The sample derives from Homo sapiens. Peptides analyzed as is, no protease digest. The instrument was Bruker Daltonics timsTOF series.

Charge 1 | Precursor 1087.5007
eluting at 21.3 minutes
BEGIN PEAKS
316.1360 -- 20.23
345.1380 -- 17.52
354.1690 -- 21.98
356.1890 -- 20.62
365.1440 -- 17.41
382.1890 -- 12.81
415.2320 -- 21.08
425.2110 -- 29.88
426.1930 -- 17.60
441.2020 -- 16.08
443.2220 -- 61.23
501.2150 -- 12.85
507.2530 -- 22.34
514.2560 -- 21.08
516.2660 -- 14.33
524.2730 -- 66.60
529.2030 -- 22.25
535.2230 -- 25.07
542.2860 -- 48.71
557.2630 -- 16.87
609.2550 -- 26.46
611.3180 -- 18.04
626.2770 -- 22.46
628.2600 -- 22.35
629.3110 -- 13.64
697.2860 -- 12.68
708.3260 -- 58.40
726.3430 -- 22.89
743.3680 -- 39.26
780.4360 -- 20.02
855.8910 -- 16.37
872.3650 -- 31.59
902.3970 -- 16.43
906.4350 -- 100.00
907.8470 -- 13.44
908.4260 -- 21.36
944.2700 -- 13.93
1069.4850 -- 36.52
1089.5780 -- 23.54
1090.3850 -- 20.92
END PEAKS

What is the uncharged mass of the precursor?
Using (m/z − 1.00728) × 1, the mass is 1086.493 Da.

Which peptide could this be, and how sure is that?
SVNAAVSNYY
P(correct): 99%

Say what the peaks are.
906.4350 b9+, 524.2730 b6-H2O+, 443.2220 b5+, 542.2860 b6+, 743.3680 b8+, 1069.4850 precursor-H2O+, 425.2110 b5-H2O+, 726.3430 b8-NH3+, 628.2600 y5-NH3+, 415.2320 a5+, 356.1890 internal VNAA, 611.3180 b7-H2O+, 426.1930 b5-NH3+, 345.1380 y2+, 365.1440 internal SNY, 629.3110 b7+

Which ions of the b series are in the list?
b5, b6, b7, b8 and b9.

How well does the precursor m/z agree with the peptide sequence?
Error -4.4 ppm vs. calculated m/z 1087.5055.

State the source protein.
Rho GTPase-activating protein 4 (ARHGAP4, P98171), residues 252 to 261.